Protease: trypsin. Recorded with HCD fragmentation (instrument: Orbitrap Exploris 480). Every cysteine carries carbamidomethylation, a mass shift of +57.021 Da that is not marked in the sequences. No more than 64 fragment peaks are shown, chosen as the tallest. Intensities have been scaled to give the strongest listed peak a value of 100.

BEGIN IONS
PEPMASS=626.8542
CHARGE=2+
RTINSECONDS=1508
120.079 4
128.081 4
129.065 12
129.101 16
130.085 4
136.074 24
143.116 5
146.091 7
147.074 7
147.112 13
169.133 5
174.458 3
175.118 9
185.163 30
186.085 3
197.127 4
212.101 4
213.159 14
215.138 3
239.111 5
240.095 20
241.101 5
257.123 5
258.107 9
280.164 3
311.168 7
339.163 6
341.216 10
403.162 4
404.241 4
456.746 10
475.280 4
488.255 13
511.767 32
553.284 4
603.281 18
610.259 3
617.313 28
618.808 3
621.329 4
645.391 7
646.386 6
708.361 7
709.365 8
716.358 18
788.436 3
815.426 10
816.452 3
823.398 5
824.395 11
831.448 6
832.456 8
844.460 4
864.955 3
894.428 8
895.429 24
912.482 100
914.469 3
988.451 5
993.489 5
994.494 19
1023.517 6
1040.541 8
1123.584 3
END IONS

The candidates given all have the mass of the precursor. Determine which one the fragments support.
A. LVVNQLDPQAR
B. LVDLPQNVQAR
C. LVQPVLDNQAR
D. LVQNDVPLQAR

Option C, LVQPVLDNQAR. How many b and y ions does each candidate match? 3 for A, 3 for B, 10 for C and 6 for D.

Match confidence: 0.99
Identified fragments:
int PV-CO	169.133
y1	175.118
a2	185.163
int PV	197.127
b2	213.159
b3	341.216
y8(2+)	456.746
y4	488.255
y9-H2O(2+)	511.767
y5	603.281
y6	716.358
y7	815.426
y8	912.482
y9-NH3	1023.517
y9	1040.541